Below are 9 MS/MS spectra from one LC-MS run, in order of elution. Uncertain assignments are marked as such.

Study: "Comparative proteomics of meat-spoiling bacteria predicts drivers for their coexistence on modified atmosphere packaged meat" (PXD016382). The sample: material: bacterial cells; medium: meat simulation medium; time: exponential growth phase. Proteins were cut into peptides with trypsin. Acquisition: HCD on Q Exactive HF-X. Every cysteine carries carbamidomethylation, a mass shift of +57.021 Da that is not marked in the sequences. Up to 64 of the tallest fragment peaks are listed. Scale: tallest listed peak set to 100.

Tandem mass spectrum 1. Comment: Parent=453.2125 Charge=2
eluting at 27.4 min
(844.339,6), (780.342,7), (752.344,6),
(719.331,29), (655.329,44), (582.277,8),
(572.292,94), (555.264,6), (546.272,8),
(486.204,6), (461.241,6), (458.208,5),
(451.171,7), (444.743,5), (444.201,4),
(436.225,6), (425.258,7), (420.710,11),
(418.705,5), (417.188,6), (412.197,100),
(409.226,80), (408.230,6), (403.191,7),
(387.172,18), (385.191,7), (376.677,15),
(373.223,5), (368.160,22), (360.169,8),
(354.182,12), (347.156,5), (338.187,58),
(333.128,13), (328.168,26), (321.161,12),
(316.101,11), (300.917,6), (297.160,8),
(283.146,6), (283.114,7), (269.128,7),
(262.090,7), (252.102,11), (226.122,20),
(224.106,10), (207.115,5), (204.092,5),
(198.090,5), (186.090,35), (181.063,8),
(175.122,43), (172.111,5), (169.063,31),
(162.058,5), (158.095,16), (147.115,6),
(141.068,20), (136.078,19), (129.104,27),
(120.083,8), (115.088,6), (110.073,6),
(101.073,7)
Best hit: none found

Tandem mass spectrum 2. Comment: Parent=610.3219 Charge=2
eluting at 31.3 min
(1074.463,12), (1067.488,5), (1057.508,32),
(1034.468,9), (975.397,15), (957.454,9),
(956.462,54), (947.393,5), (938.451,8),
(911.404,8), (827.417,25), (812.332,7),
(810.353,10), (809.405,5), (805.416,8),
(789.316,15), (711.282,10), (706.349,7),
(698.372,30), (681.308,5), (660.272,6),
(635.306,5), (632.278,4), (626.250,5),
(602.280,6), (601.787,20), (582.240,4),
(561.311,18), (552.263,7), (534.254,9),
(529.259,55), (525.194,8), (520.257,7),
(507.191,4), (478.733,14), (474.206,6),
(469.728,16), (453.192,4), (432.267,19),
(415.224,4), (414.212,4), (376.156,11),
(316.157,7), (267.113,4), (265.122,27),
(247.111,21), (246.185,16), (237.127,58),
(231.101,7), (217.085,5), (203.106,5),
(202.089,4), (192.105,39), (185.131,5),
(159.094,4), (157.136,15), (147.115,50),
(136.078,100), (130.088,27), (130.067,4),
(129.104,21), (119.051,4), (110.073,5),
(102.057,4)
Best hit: TDVVVAGTDAGSK
Assignment confidence: fairly high
Ion assignments:
- y1-H2O, 129.104
- y1-NH3, 130.088
- y1, 147.115
- b2, 217.085
- b3, 316.157
- b4, 415.224
- y7, 635.306
- y8, 706.349
- y9, 805.416
Likely also present: YTEEHEWVK, 2+, precursor 610.79. Ions: y2 246.185, b2 265.122, y3 432.267, y4 561.311, b5 660.272, y5 698.372, b6 789.316, y6 827.417, y7 956.462, b7 975.397, y8 1057.508, b8 1074.463

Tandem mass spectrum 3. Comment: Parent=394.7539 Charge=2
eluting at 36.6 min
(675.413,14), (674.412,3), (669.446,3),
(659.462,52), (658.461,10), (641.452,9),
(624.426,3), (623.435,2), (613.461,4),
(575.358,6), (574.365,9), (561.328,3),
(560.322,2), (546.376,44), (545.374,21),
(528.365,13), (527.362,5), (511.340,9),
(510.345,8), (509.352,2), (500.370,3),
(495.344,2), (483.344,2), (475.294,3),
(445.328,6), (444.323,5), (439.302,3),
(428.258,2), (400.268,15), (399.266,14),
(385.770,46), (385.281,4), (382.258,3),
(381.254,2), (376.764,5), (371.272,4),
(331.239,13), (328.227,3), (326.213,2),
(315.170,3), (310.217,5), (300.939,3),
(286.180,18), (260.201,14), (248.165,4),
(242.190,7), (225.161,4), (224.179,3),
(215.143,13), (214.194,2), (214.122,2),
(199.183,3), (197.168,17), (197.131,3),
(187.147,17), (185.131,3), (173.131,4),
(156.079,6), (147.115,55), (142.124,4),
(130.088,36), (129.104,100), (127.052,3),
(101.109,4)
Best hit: ITVNITK
Assignment confidence: fairly high
Ion assignments:
- imm(K), 101.109
- y1-H2O, 129.104
- y1-NH3, 130.088
- y1, 147.115
- a2, 187.147
- b2-H2O, 197.131
- b2, 215.143
- y2, 248.165
- internal-TVN, 315.170
- b4, 428.258
- y4, 475.294
- y5, 574.365
- y6, 675.413

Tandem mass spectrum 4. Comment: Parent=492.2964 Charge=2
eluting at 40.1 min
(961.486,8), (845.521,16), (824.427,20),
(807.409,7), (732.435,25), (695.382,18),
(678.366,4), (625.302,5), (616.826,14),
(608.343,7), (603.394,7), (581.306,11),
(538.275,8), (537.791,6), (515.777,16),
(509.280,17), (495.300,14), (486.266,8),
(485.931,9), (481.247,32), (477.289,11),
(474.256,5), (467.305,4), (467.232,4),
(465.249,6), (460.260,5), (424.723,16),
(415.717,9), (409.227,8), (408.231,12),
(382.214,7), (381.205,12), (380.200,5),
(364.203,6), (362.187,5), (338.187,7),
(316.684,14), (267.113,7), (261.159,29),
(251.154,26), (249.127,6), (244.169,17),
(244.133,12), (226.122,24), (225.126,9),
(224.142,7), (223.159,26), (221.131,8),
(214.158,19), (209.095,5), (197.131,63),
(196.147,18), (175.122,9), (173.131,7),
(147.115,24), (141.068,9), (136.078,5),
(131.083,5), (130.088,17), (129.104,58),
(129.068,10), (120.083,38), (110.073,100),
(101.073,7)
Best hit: none found

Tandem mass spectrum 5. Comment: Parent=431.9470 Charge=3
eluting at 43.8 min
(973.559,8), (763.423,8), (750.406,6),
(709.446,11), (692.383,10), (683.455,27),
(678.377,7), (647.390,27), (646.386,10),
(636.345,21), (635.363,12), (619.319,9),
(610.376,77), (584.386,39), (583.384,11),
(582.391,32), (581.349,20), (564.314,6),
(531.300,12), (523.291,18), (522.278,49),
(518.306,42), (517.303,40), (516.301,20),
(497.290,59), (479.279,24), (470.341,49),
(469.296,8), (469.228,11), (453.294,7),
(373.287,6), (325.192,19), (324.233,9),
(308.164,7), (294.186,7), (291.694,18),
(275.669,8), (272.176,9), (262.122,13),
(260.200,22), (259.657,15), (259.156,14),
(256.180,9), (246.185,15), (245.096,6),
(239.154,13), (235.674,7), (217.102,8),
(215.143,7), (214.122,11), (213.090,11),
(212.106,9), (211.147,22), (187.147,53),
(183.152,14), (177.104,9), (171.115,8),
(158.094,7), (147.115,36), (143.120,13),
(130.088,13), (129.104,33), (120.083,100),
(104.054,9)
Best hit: unknown

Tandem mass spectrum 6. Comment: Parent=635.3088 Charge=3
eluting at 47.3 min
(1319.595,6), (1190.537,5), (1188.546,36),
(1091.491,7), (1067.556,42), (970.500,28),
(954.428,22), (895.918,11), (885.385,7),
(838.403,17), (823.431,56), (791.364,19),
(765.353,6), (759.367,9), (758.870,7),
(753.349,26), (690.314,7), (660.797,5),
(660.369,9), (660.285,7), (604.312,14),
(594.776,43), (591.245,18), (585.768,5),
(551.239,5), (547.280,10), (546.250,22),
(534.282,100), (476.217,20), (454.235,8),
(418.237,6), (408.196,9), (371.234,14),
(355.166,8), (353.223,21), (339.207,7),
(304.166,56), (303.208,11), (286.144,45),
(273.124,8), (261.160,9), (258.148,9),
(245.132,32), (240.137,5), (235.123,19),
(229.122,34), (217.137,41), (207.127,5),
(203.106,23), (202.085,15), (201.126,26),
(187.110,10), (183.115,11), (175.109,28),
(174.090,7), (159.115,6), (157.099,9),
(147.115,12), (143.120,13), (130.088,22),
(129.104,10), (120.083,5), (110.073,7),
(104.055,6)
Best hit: unidentified

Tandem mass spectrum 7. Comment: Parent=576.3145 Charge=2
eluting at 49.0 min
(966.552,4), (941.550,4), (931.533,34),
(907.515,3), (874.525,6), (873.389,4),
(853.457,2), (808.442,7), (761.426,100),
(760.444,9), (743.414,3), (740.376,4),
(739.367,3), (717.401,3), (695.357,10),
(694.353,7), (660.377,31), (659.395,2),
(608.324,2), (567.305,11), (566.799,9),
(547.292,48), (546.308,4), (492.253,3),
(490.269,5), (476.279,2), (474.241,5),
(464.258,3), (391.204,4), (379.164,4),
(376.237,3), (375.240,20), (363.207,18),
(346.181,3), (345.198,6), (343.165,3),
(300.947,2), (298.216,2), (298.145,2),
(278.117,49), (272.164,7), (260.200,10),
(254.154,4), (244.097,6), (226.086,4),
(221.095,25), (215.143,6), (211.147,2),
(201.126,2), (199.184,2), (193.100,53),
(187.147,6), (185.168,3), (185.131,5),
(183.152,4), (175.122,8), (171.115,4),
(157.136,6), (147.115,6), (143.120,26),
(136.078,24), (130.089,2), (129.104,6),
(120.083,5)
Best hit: unknown

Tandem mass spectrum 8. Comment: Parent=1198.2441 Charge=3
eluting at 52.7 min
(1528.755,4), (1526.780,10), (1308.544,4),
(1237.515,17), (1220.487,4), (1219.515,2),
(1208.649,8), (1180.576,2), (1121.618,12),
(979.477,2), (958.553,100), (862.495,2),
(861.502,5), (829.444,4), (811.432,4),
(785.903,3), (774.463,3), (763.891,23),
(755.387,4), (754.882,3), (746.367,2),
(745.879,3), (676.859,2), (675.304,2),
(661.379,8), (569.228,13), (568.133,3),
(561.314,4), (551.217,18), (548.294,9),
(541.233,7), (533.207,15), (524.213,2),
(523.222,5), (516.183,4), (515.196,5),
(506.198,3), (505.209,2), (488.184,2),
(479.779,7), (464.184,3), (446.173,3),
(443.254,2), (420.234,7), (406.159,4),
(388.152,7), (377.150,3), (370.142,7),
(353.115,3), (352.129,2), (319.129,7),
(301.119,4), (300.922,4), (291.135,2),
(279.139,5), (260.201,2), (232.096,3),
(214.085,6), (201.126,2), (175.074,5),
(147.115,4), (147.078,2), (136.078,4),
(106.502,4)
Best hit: none found

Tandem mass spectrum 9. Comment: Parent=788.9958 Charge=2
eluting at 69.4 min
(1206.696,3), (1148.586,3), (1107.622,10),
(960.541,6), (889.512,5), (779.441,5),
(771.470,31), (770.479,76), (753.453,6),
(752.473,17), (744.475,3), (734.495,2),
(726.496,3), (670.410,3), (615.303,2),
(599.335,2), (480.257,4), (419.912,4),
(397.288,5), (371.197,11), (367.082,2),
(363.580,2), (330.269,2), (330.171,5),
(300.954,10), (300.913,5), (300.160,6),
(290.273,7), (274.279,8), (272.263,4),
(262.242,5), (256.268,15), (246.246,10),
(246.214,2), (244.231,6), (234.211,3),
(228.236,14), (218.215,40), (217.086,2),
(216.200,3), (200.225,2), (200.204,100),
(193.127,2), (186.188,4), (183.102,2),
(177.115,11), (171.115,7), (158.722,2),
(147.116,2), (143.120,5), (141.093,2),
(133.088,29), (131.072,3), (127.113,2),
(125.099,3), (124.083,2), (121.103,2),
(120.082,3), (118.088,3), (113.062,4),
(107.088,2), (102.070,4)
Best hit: no confident match